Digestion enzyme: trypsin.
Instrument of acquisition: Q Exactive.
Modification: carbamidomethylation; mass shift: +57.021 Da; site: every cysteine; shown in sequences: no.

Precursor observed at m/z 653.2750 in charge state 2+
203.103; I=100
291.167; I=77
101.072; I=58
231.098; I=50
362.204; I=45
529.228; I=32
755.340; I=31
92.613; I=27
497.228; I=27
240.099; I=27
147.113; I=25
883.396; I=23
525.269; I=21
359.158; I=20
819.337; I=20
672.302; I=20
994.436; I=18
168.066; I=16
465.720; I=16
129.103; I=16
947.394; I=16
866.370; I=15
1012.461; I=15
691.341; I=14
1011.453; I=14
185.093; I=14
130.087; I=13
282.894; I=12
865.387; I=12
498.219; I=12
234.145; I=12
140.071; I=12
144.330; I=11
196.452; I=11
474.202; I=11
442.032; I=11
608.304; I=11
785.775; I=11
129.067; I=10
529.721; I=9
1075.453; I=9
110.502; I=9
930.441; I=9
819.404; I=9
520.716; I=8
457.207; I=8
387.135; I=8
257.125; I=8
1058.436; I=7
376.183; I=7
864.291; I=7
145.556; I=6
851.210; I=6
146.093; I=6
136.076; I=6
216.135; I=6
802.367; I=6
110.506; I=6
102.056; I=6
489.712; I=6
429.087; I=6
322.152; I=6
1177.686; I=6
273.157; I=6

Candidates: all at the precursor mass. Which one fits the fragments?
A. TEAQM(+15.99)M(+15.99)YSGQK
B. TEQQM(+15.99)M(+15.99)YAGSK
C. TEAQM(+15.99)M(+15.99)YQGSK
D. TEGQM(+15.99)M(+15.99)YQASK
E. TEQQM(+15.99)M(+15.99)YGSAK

B fits best. How many b and y ions does each candidate match? 3 for A, 12 for B, 5 for C, 4 for D and 10 for E.

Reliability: 0.99
Labelled peaks:
  147.113 y1 +K
  234.145 y2 +S
  291.167 y3 +G
  362.204 y4 +A
  525.269 y5 +Y
  672.302 y6 +M(+15.99)
  819.337 y7 +M(+15.99)
  947.394 y8 +Q
  474.202 y8++
  1075.453 y9 +Q
  231.098 b2 +TE
  359.158 b3 +Q
  129.103 y1-H2O
  130.087 y1-NH3
  216.135 y2-H2O
  273.157 y3-H2O
  608.304 y6-CH4SO
  755.340 y7-CH4SO
  883.396 y8-CH4SO
  1011.453 y9-CH4SO
  1058.436 y9-NH3
  529.228 y9-H2O++
  529.721 y9-NH3++
  203.103 a2
  129.067 internal-AG
  257.125 internal-QQ
  101.072 immonium Q
  102.056 immonium E
  136.076 immonium Y
  1012.461 y9-CH4SO iso1